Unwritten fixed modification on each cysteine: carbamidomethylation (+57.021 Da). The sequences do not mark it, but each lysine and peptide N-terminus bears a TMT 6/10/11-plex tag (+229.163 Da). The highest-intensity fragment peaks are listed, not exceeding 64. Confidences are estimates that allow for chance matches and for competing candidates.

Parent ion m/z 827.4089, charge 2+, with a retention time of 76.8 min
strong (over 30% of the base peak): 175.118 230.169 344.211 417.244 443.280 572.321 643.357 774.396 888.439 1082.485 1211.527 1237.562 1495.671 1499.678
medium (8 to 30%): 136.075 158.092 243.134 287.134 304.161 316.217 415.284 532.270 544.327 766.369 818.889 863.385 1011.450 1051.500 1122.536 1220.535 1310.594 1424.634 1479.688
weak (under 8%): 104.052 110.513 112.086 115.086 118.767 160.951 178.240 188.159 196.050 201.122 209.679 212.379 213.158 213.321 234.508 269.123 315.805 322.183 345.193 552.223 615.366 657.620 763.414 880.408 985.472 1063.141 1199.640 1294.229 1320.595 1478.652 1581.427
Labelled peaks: imm(M) (104.052), imm(R-NH3) (112.086), imm(Y) (136.075), y1-NH3+ (158.092), y1+ (175.118), whole tag (230.169), IE internal (243.134), y2-NH3+ (287.134), y2+ (304.161), a1+ (316.217), b1+ (344.211), a2+ (415.284), y3+ (417.244), b2+ (443.280), y4+ (532.270), a3+ (544.327), b3+ (572.321), a4+ (615.366), b4+ (643.357), y6+ (766.369), b5+ (774.396), precursor-NH3++ (818.889), y7-NH3+ (863.385), y7+ (880.408), b6+ (888.439), y8+ (1011.450), b7+ (1051.500), y9+ (1082.485), b8+ (1122.536), y10+ (1211.527), b9-NH3+ (1220.535), b9+ (1237.562), y11+ (1310.594), b11+ (1479.688)
Peptide: NVEAMNYADIER
How sure: 0.99
Chemical formula: C67[13C]4H113N18[15N]O24S
Precursor mass error: +0.1 ppm
Backbone bonds with an ion: 11 of 11
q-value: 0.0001
Order taken from the database: none

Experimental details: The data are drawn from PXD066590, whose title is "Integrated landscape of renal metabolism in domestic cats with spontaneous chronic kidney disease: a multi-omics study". The sample analysed here came from Felis catus. Sample conditions: material: kidney cortex. Proteins were proteolysed with trypsin. Acquired on Orbitrap Fusion Lumos.